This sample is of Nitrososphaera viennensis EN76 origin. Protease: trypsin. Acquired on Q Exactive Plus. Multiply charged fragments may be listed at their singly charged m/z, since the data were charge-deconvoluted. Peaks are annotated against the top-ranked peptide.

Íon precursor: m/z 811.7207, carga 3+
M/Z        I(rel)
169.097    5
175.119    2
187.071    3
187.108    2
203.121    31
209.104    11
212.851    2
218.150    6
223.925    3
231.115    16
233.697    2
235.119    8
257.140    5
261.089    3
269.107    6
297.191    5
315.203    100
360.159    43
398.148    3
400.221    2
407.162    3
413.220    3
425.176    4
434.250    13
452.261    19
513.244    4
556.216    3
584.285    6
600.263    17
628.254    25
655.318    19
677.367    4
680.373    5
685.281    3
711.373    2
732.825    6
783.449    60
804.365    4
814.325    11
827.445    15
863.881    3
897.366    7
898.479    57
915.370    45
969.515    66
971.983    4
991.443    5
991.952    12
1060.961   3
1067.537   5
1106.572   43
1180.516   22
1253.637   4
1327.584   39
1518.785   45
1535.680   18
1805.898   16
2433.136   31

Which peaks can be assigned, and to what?
218.150 [y2 +AK]; 315.203 [y3 +P]; 452.261 [y4 +H]; 680.373 [y6 +VE]; 827.445 [y7 +F]; 898.479 [y8 +A]; 969.515 [y9 +A]; 1106.572 [y10 +H]; 1253.637 [y11 +F]; 711.373 [y13²⁺ +PA]; 1518.785 [y14 +P]; 1805.898 [y17 +GET]; 971.983 [y18²⁺ +H]; 231.115 [b2 +VM]; 360.159 [b3 +E]; 628.254 [b5 +MH]; 685.281 [b6 +G]; 814.325 [b7 +E]; 915.370 [b8 +T]; 1180.516 [b11 +PPA]; 1327.584 [b12 +F]; 732.825 [b13²⁺ +H]; 1535.680 [b14 +A]; 991.443 [b18²⁺]; 297.191 [y3-H2O]; 434.250 [y4-H2O]; 897.366 [b8-H2O]; 203.121 [a2]; 600.263 [a5]; 2433.136 [precursor]; 169.097 [int. PA]; 187.071 [int. GE]; 209.104 [int. HA]; 235.119 [int. HP]; 261.089 [int. ME]; 269.107 [int. MH]; 398.148 [int. EMH]; 413.220 [int. PPAF]; 425.176 [int. HGET]; 513.244 [int. FVEH]; 991.952 [b18²⁺ isotope]

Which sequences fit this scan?
  VMEMHGETPPAFHAAFVEHPAK [0.99]

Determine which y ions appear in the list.
y2, y3, y4, y6, y7, y8, y9, y10, y11, y13, y14, y17 and y18.

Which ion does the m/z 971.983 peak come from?
m/z: 971.983 | Ion: y18²⁺ | Description: the last 18 residues (HGETPPAFHAAFVEHPAK), charge 2+